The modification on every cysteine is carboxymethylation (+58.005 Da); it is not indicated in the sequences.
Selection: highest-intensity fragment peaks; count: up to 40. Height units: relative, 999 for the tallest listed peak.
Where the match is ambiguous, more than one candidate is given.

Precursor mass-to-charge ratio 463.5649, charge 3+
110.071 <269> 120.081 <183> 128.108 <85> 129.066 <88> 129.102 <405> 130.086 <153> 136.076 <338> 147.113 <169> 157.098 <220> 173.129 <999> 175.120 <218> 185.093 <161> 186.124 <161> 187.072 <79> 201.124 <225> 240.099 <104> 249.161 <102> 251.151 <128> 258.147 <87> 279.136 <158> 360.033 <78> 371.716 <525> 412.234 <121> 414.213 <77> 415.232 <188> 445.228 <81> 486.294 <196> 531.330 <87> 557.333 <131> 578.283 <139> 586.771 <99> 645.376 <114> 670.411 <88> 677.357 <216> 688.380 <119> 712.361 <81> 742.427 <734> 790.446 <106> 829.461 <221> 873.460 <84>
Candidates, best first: {"TVEDAGQYLHQK": "90%"}
Error: -0.2 ppm
Explained intensity: 39%
Order not fixed by the main ion series: T1-V2, E3-A5, G6-Q7, Y8-L9, H10-Q11
Interpreted peaks:
110.071 <269> [H immonium] 120.081 <183> [?] 128.108 <85> [?] 129.066 <88> [?] 129.102 <405> [y1-H2O] 130.086 <153> [y1-NH3] 136.076 <338> [Y immonium] 147.113 <169> [y1] 157.098 <220> [?] 173.129 <999> [a2] 175.120 <218> [?] 185.093 <161> [?] 186.124 <161> [?] 187.072 <79> [?] 201.124 <225> [b2] 240.099 <104> [?] 249.161 <102> [?] 251.151 <128> [?] 258.147 <87> [y2-NH3] 279.136 <158> [?] 360.033 <78> [?] 371.716 <525> [?] 412.234 <121> [y3] 414.213 <77> [internal YLH] 415.232 <188> [?] 445.228 <81> [?] 486.294 <196> [?] 531.330 <87> [?] 557.333 <131> [?] 578.283 <139> [?] 586.771 <99> [?] 645.376 <114> [?] 670.411 <88> [?] 677.357 <216> [?] 688.380 <119> [y5] 712.361 <81> [?] 742.427 <734> [?] 790.446 <106> [?] 829.461 <221> [?] 873.460 <84> [y7]

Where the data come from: Sample species: Homo sapiens. Recorded for this sample: material: immortalized podocytes, streptavidin pulldown; treatment: BioID bait Rac1; genotype: wild type. Proteins were subjected to digestion with trypsin. What were the spectra measured on? Orbitrap Fusion.